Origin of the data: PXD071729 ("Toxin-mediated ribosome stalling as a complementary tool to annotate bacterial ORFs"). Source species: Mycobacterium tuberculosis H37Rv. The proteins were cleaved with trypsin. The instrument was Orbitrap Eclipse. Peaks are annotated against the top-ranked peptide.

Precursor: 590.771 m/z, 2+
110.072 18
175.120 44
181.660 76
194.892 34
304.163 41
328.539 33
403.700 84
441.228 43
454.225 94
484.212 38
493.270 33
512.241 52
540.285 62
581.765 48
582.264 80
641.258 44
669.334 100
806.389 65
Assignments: {"175.12": "y1+ +R", "304.16": "y2+ +E", "540.29": "y4+ +VH", "669.33": "y5+ +E", "806.39": "y6+ +H", "403.70": "y6++", "454.23": "y7++ +T", "641.26": "b6+", "581.77": "prec-H2O++", "582.26": "prec-NH3++", "110.07": "immonium H"}
Rank 1: TGDTHEVHER
ID confidence: high, 99%
Calculated monoisotopic mass: 1179.5269 Da | Matched intensity: 69% | Backbone bonds with an ion: 6 of 9 | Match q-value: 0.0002 | Neutral mass: 1179.527 Da